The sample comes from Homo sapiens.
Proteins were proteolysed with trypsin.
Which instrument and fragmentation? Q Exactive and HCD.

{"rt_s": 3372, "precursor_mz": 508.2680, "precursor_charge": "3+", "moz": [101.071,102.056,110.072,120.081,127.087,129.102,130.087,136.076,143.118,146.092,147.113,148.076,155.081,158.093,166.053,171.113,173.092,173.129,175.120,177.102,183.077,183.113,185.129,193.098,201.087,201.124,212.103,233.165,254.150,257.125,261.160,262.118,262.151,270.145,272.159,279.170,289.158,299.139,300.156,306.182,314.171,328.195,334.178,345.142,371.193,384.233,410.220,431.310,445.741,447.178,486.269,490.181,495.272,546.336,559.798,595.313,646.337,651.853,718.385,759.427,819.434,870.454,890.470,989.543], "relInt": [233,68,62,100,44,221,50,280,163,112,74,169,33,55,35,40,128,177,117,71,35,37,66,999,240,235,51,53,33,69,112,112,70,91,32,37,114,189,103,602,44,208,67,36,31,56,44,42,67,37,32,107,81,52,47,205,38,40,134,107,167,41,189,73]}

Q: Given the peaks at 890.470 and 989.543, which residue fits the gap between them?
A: The observed gap, 99.073, agrees with the residue mass of valine (V), 99.068.

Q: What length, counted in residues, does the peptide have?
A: 13 amino acid residues.

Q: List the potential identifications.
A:
- (+57.02)-YLAEVATGDDKKR (prob. 85%)

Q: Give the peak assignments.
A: imm(E) (102.056); imm(Y) (136.076); int(VA-28) (143.118); int(AT-18) (155.081); y1-17 (158.093); int(VA) (171.113); int(AT) (173.092); y1 (175.120); int(AE-18) (183.077); int(LA) (185.129); a1 (193.098); int(AE) (201.087); int(VAT-18) (254.150); int(VAT) (272.159); int(AEV) (300.156); a2 (306.182); int(LAE) (314.171); b2 (334.178); int(ATGD) (345.142); int(AEVA) (371.193); y7^2 (410.220); y3 (431.310); y8^2 (445.741); y9-18^2 (486.269); y9^2 (495.272); y4 (546.336); y10^2 (559.798); y11^2 (595.313); y12^2 (651.853); y6 (718.385); y7 (819.434); y8 (890.470); y9 (989.543)

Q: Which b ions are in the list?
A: b2.

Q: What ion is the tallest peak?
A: That peak, m/z 193.098, is a1: the first residue (Y), charge 1+, minus CO.

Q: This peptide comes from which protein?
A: 14-3-3 protein sigma (SFN, P31947), residues 130 to 142.